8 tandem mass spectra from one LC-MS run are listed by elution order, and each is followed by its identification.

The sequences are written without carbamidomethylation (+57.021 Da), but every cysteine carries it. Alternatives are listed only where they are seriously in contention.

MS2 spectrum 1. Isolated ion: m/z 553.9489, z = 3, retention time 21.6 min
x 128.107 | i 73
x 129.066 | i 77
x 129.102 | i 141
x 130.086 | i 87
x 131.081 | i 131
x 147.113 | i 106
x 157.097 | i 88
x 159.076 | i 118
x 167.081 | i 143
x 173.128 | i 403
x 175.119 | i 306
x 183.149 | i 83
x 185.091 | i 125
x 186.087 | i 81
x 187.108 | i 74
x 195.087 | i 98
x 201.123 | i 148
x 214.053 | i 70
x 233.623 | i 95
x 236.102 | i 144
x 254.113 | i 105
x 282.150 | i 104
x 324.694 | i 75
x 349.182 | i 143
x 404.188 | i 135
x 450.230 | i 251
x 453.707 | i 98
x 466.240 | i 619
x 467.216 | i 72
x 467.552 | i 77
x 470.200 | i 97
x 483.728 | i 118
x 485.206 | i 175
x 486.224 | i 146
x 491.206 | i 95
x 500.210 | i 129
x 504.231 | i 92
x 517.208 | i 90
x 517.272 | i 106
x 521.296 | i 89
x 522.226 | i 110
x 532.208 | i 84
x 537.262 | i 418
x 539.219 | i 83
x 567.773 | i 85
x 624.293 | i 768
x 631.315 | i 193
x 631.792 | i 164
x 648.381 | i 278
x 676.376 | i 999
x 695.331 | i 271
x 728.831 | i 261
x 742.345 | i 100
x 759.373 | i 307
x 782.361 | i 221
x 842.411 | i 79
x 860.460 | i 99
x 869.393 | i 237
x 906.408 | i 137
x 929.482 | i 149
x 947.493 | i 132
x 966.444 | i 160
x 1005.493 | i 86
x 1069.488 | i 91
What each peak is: 175.119 is y1 +R; 349.182 is y3 +SS; 450.230 is y4 +T; 537.262 is y5 +S; 624.293 is y6 +S; 695.331 is y7 +A; 782.361 is y8 +S; 869.393 is y9 +S; 966.444 is y10 +P; 483.728 is y10^2+; 466.240 is b4-H2O; 233.623 is b4-H2O^2+; 282.150 is b5-H2O^2+; 676.376 is b6-H2O; 860.460 is b8-H2O; 947.493 is b9-H2O; 131.081 is int. SA-CO; 157.097 is int. PS-CO; 159.076 is int. SA; 167.081 is int. PS-H2O; 185.091 is int. PS
Call: EPTRPLPSSASSTSSR
Assignment confidence: 99%
Another precursor seems to contribute: VTM(ox)QNLNDR, 2+, precursor 553.76. Ions: 201.123 is b2; 404.188 is y3; 517.272 is y4; 631.315 is y5; 759.373 is y6; 906.408 is y7

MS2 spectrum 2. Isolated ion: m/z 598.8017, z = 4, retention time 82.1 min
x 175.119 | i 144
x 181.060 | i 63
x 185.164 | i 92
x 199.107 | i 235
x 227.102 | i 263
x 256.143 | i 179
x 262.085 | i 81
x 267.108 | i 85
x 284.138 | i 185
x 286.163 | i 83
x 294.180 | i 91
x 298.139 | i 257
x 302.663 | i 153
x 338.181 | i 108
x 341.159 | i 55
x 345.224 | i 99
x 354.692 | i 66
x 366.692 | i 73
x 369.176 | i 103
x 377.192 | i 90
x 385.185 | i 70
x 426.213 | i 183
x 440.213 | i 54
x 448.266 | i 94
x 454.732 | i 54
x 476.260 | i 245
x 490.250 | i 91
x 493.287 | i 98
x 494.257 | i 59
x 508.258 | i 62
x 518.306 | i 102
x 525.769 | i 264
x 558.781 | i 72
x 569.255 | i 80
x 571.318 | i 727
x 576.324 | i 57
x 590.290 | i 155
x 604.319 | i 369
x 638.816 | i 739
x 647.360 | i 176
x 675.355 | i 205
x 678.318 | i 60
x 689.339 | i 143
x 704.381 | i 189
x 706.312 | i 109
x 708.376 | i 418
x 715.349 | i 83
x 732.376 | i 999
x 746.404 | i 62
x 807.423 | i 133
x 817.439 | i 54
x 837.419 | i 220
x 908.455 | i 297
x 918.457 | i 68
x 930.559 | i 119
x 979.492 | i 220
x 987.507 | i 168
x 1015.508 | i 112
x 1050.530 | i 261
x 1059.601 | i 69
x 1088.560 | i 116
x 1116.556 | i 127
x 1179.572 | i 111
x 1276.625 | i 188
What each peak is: 175.119 is y1 +R; 345.224 is y3 +AV; 571.318 is y5 +PE; 286.163 is y5^2+; 708.376 is y6 +H; 354.692 is y6^2+; 837.419 is y7 +E; 908.455 is y8 +A; 454.732 is y8^2+; 979.492 is y9 +A; 490.250 is y9^2+; 1050.530 is y10 +A; 525.769 is y10^2+; 1179.572 is y11 +E; 590.290 is y11^2+; 1276.625 is y12 +P; 638.816 is y12^2+; 426.213 is y12^3+; 689.339 is y13^2+ +T; 377.192 is b3 +RGY; 476.260 is b4 +V; 604.319 is b5 +Q; 302.663 is b5^2+; 675.355 is b6 +A; 338.181 is b6^2+; 732.376 is b7 +G; 366.692 is b7^2+; 1015.508 is b9 +PW; 508.258 is b9^2+; 1116.556 is b10 +T; 558.781 is b10^2+; 715.349 is b7-NH3; 448.266 is a4; 576.324 is a5; 647.360 is a6; 704.381 is a7; 987.507 is a9; 1088.560 is a10; 199.107 is int. TP; 227.102 is int. PE; 256.143 is int. PW-CO; 267.108 is int. EH; 284.138 is int. PW; 298.139 is int. PEA; 341.159 is int. GPW; 369.176 is int. PEAA; 385.185 is int. PWT; 440.213 is int. PEAAA; 569.255 is int. PEAAAE
Call: RGYVQAGPWTPEAAAEHPEAVR
Assignment confidence: 99%

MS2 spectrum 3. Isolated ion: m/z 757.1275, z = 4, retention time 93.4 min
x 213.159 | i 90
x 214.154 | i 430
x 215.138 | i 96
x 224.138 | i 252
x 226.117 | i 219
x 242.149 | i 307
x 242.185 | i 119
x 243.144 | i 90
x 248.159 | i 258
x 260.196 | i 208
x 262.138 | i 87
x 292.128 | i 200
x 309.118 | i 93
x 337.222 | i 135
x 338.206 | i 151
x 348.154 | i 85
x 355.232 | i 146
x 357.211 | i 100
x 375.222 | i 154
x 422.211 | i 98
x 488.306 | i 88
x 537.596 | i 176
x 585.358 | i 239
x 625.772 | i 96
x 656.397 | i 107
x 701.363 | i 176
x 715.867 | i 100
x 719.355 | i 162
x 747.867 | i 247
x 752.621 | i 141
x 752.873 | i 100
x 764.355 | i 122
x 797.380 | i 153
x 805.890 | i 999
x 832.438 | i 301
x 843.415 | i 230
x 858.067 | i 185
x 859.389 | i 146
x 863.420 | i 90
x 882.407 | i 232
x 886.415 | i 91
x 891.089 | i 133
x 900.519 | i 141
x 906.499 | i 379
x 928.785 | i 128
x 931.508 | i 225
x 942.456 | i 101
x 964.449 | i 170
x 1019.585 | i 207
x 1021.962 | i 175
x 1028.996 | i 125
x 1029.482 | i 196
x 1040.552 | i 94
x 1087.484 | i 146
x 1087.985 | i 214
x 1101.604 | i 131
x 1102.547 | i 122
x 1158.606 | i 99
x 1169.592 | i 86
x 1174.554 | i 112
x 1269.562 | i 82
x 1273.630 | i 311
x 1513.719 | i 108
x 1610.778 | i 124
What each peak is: 248.159 is y2 +TK; 1513.719 is y12; 1610.778 is y13 +P; 805.890 is y13^2+; 537.596 is y13^3+; 964.449 is y16^2+ +STE; 1021.962 is y17^2+ +D; 1087.484 is y18^2+ +M; 858.067 is y22^3+; 891.089 is y23^3+ +V; 928.785 is y24^3+ +I; 242.149 is b2 +QL; 355.232 is b3 +I; 797.380 is y13-NH3^2+; 224.138 is b2-H2O; 337.222 is b3-H2O; 338.206 is b3-NH3; 214.154 is a2; 752.621 is p-H2O^4+; 752.873 is p-NH3^4+; 348.154 is int. PYS; 1087.985 is y18^2+ M+1
Call: QLIVGVNKMDSTEPPYSENRYNEITK
Assignment confidence: 90%

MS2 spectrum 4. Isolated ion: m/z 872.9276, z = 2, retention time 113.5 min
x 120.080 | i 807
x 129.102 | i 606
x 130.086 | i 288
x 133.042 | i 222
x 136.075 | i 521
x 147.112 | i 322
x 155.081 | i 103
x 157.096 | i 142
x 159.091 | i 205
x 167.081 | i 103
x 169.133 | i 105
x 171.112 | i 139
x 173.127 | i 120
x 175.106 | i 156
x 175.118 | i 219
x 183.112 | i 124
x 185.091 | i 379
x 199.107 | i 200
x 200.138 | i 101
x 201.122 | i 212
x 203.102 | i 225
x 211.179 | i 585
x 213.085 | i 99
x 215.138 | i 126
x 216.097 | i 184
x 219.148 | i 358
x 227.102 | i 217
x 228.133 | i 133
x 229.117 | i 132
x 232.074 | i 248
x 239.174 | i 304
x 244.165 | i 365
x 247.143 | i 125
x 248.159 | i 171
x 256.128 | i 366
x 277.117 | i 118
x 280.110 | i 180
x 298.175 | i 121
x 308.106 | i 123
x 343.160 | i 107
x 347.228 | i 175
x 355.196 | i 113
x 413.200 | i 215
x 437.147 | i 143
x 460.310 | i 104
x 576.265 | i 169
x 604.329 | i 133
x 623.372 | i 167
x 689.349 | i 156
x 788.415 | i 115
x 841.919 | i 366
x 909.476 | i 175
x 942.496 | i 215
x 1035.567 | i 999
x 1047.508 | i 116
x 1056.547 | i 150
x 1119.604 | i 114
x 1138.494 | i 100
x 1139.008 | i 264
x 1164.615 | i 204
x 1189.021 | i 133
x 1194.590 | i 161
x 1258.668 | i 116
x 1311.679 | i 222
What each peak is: 147.112 is y1 +K; 248.159 is y2 +T; 347.228 is y3 +V; 460.310 is y4 +I; 623.372 is y5 +Y; 1035.567 is y9; 1164.615 is y10 +E; 1311.679 is y11 +F; 203.102 is b2 +TT; 129.102 is y1-H2O; 130.086 is y1-NH3; 185.091 is b2-H2O; 256.128 is b3-H2O; 175.106 is a2; 298.175 is int. PSL; 413.200 is int. PSLD; 437.147 is int. CFE; 576.265 is int. PSLDY; 689.349 is int. PSLDYI; 120.080 is F immonium; 133.042 is C(cam) immonium; 136.075 is Y immonium
Call: TTACFEPSLDYIVTK
Assignment confidence: 99%

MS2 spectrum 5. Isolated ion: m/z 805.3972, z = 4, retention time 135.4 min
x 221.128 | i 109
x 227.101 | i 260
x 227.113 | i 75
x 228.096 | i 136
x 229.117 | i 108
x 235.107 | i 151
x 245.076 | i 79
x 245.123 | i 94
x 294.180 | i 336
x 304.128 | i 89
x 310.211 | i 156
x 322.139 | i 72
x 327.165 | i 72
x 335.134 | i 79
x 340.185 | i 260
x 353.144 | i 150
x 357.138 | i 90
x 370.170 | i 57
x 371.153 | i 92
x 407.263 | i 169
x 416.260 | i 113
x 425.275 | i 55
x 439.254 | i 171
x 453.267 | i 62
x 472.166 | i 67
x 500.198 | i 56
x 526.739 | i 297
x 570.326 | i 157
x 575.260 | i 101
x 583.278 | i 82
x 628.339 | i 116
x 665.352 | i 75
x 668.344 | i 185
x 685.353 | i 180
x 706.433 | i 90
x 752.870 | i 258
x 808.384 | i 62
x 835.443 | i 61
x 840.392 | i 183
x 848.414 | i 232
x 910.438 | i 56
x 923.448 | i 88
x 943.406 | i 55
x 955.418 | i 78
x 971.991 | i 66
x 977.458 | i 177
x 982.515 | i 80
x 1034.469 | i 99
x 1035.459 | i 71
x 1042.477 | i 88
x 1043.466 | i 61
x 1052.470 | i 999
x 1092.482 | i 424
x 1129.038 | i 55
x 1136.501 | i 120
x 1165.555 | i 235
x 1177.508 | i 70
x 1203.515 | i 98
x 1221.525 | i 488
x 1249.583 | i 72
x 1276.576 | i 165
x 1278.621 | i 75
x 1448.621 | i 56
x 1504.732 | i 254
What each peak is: 416.260 is y3 +LQR; 668.344 is y5 +HD; 840.392 is y7 +GD; 955.418 is y8 +D; 1052.470 is y9 +P; 526.739 is y9^2+; 1165.555 is y10 +L; 583.278 is y10^2+; 1504.732 is y13 +PEI; 752.870 is y13^2+; 971.991 is y17^2+; 235.107 is b2 +YA; 322.139 is b3 +S; 1177.508 is b10; 1276.576 is b11 +V; 1034.469 is y9-H2O; 808.384 is y14-H2O^2+; 304.128 is b3-H2O; 943.406 is b8-CH4SO; 310.211 is int. IVP; 340.185 is int. PEI; 439.254 is int. PIVE; 453.267 is int. PEIL; 665.352 is int. PIVEPE
Call: YASICQM(ox)HGIVPIVEPEILPDGDHDLQR
Assignment confidence: 90%

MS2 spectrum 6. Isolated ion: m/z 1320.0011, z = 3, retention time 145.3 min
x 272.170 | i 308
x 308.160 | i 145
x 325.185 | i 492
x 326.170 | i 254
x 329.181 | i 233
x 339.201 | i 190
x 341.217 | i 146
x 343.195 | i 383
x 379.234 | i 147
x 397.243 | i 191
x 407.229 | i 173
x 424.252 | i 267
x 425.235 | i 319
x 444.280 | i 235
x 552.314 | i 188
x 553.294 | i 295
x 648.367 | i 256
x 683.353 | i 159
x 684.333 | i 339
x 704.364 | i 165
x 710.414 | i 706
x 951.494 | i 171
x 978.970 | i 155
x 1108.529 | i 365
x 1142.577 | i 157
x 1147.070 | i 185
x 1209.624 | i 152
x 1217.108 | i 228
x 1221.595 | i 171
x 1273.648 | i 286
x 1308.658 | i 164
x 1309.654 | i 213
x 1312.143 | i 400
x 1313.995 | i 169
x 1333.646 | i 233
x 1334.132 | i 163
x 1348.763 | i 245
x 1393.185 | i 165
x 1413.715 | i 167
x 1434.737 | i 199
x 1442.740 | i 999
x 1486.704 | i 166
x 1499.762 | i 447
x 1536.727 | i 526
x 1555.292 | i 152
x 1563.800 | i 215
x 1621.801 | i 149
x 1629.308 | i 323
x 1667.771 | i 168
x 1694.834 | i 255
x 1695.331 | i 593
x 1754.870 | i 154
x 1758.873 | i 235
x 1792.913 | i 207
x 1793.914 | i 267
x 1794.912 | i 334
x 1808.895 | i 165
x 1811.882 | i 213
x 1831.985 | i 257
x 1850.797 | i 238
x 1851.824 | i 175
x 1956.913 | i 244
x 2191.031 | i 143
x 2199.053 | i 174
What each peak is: 444.280 is y4; 704.364 is y6 +ME; 1108.529 is y10; 1536.727 is y15; 1217.108 is y23^2+; 1273.648 is y24^2+ +L; 1442.740 is y27^2+ +PQI; 1499.762 is y28^2+ +N; 1563.800 is y29^2+ +Q; 1629.308 is y30^2+ +M; 1694.834 is y31^2+ +M; 1758.873 is y32^2+ +Q; 343.195 is b3 +QLT; 1555.292 is y29-NH3^2+; 325.185 is b3-H2O; 326.170 is b3-NH3; 424.252 is b4-H2O; 425.235 is b4-NH3; 552.314 is b5-H2O; 553.294 is b5-NH3; 683.353 is b6-H2O; 684.333 is b6-NH3; 1313.995 is p-H2O^3+; 329.181 is int. TVQ; 339.201 is int. PQI; 1695.331 is y31^2+ M+1
Call: QLTVQMMQNPQILAALQERLDGLNGSPSGYMESLPK
Assignment confidence: 90%

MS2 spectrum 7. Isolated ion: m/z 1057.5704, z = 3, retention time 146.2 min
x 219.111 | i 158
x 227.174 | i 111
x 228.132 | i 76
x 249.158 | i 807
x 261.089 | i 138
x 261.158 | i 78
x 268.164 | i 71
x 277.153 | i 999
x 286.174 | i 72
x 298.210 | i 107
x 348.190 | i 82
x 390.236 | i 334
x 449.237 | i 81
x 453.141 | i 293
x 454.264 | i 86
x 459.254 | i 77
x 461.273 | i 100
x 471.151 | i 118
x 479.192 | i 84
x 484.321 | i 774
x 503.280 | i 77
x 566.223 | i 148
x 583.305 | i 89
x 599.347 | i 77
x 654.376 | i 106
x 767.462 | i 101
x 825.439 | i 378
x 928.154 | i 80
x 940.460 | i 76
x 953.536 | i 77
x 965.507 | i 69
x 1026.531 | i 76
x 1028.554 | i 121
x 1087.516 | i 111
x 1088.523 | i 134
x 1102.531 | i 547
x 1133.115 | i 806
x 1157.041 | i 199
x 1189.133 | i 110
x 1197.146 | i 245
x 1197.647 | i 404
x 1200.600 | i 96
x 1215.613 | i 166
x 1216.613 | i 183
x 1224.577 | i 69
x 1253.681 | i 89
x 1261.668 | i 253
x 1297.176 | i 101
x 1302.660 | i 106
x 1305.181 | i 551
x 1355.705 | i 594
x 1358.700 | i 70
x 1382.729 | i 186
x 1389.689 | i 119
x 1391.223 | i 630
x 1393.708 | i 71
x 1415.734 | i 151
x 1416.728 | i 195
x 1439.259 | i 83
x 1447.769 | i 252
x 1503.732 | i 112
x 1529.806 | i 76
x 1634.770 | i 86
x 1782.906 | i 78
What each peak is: 484.321 is y4; 599.347 is y5 +D; 825.439 is y7 +PE; 953.536 is y8 +K; 1133.115 is y19^2+; 1197.146 is y20^2+ +Q; 1261.668 is y21^2+ +E; 1305.181 is y22^2+ +S; 1355.705 is y23^2+ +T; 1391.223 is y24^2+ +A; 1447.769 is y25^2+ +I; 965.507 is y25^3+; 277.153 is b2 +YL; 390.236 is b3 +I; 461.273 is b4 +A; 1439.259 is y25-NH3^2+; 249.158 is a2; 219.111 is int. AF; 227.174 is int. LI; 261.158 is int. FL; 268.164 is int. IAT-H2O; 286.174 is int. IAT; 298.210 is int. LIA; 1197.647 is y20^2+ M+1
Call: YLIATSEQPIAAFLRDEWLKPEDLPVR
Assignment confidence: 90%

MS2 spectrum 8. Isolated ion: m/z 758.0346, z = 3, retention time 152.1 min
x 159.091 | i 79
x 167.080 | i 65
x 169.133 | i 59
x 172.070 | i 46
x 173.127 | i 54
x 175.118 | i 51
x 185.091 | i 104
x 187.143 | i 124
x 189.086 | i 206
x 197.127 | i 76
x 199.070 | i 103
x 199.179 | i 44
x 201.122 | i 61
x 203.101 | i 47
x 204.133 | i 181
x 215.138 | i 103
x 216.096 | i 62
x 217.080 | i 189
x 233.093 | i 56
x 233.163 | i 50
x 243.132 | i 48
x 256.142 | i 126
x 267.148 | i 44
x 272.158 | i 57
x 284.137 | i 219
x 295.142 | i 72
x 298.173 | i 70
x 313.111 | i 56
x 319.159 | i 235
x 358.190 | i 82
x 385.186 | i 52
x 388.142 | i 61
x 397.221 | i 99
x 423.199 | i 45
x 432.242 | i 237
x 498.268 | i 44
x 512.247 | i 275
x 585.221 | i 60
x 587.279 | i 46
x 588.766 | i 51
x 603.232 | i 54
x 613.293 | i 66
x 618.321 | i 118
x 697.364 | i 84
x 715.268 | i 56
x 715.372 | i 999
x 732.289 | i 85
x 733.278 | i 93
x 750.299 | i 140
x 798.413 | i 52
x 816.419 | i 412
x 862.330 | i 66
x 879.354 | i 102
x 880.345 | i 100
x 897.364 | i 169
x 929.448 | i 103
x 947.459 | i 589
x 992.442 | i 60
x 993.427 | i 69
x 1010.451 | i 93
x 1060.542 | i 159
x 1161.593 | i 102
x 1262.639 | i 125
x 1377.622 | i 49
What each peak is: 204.133 is y2 +GK; 319.159 is y3 +D; 432.242 is y4 +L; 618.321 is y5 +W; 715.372 is y6 +P; 358.190 is y6^2+; 816.419 is y7 +T; 947.459 is y8 +M; 1060.542 is y9 +I; 1161.593 is y10 +T; 1262.639 is y11 +T; 217.080 is b2 +DT; 388.142 is b4 +NG; 603.232 is b6 +SQ; 750.299 is b7 +F; 897.364 is b8 +F; 1010.451 is b9 +I; 697.364 is y6-H2O; 798.413 is y7-H2O; 929.448 is y8-H2O; 199.070 is b2-H2O; 313.111 is b3-H2O; 585.221 is b6-H2O; 732.289 is b7-H2O; 733.278 is b7-NH3; 879.354 is b8-H2O; 880.345 is b8-NH3; 992.442 is b9-H2O; 993.427 is b9-NH3; 189.086 is a2; 172.070 is int. NG; 185.091 is int. TT-H2O; 187.143 is int. IT-CO; 197.127 is int. IT-H2O; 203.101 is int. TT; 215.138 is int. IT; 216.096 is int. TN; 233.093 is int. MT; 256.142 is int. PW-CO; 267.148 is int. FF-CO; 284.137 is int. PW; 295.142 is int. FF; 385.186 is int. TPW; 397.221 is int. PWL; 423.199 is int. QFF; 498.268 is int. TPWL; 512.247 is int. PWLD; 159.091 is W immonium
Call: DTNGSQFFITTIMTPWLDGK
Assignment confidence: 99%

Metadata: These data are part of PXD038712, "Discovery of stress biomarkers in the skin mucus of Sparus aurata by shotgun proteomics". The biological material was derived from Sparus aurata. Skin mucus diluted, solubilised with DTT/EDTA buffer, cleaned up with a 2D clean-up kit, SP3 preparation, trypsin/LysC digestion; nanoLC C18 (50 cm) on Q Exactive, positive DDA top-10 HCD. Sample details: material: skin mucus; treatment: hypoxia. Digestion protease: trypsin. Recorded on Q Exactive.